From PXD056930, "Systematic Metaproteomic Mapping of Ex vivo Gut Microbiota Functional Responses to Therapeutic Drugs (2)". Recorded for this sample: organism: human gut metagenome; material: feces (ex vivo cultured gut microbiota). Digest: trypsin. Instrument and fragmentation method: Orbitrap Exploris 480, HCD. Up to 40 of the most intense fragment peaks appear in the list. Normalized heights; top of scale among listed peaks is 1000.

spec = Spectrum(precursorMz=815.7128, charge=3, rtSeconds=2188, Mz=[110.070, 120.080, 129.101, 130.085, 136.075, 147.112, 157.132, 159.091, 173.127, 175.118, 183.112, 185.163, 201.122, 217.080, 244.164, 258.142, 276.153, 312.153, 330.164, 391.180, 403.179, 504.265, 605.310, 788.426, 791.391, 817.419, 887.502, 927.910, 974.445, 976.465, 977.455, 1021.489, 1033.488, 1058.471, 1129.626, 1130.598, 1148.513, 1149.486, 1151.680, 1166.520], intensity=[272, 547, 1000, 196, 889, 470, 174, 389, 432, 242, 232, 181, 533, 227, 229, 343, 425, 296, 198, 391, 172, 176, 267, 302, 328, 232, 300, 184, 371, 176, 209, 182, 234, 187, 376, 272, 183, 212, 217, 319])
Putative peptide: ISEYVGRDTFEDGGQWTIDEK, 0.99
PTMs: none | Precursor error: +1.4 ppm | Bonds covered: 13 of 20 | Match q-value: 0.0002 | Observed mass: 2444.117 Da | Order not shown by the fragments: Y4-T9, F10-E11, G14-Q15
Fragment matches: 129.101 -> y1-H2O, 136.075 -> Imm-Y, 120.080 -> Imm-F, 201.122 -> b2, 147.112 -> y1, 173.127 -> a2, 276.153 -> y2, 391.180 -> y3, 159.091 -> Imm-W, 258.142 -> y2-H2O, 791.391 -> y6, 1166.520 -> y20^2+, 312.153 -> b3-H2O, 605.310 -> y5, 1033.488 -> y9, 183.112 -> b2-H2O, 217.080 -> int SE, 330.164 -> b3, 130.085 -> y1-NH3, 1058.471 -> y18^2+, 1148.513 -> y10, 1021.489 -> b9, 976.465 -> y8, 504.265 -> y4